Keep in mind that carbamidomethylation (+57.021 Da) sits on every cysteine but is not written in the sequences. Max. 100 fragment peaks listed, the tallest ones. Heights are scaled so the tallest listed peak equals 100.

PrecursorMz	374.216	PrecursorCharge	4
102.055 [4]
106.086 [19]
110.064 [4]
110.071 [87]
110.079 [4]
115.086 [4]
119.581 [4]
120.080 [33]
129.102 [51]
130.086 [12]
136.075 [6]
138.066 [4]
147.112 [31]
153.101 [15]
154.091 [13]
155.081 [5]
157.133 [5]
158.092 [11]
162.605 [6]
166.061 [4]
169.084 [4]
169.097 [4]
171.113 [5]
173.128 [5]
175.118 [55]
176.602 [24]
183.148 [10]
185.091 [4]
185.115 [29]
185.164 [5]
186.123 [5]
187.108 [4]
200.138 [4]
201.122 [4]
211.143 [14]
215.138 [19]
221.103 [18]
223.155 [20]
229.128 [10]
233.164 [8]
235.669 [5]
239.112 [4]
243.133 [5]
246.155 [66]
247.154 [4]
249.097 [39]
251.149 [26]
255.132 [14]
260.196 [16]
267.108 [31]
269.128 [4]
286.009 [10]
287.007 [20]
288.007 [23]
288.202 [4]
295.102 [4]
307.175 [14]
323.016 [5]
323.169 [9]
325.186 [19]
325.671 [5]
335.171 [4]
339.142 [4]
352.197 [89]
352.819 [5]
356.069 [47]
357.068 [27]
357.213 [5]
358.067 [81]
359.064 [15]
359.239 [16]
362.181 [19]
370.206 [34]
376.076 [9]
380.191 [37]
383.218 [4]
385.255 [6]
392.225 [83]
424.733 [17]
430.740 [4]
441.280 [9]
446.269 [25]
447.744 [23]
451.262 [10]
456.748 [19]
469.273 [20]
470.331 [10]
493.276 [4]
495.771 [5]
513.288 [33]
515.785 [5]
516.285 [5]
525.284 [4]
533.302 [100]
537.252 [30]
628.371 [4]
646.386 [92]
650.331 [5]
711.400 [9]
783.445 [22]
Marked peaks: {"y1": 175.118, "y2": 246.155, "y3": 359.239, "y4": 446.269, "y5": 533.302, "y6": 646.386, "y7": 783.445, "y7^2": 392.225, "y8^2": 456.748, "y9^2": 513.288, "b2": 186.123, "b4": 370.206, "b5": 469.273, "b7": 711.400, "b8^2": 424.733, "y1-NH3": 158.092, "y2-NH3": 229.128, "y6-H2O": 628.371, "y7-H2O^2": 383.218, "y8-H2O^2": 447.744, "b2-NH3": 169.097, "b4-H2O": 352.197, "b4-H2O^2": 176.602, "b5-H2O": 451.262, "b10-H2O^2": 515.785, "a5": 441.280, "int(GP)": 155.081, "int(LS-CO)": 173.128, "int(PS)": 185.091, "int(SV)": 187.108, "int(LS)": 201.122, "int(LE-CO)": 215.138, "int(HL-CO)": 223.155, "int(EH-CO)": 239.112, "int(LE)": 243.133, "int(EH-H2O)": 249.097, "int(HL)": 251.149, "int(EH)": 267.108, "int(LEH-H2O)": 362.181, "int(LEH)": 380.191, "int(LEHL)": 493.276, "immonium E": 102.055, "immonium H": 110.071, "b10-H2O^2 iso1": 516.285}
Top hit: KGPSVLEHLSSLAR
ID confidence: secure, 99%
Runners-up: none
Modifications: none | Molecular formula: C65H112N20O20 | Calculated mass: 1492.8362 Da | Explained intensity: 60% | Cleavages seen: 11 of 13 | Source protein: Dynein axonemal heavy chain 1 (DNAH1, Q9P2D7) | Residues the ladder does not order: K1-G2, P3-S4

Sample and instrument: Organism(s): Homo sapiens. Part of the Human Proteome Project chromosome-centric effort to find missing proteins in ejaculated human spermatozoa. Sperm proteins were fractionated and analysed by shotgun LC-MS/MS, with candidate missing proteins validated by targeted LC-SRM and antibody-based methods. Sample conditions: material: ejaculated spermatozoa. Cleavage enzyme: trypsin. The fragments were produced by HCD.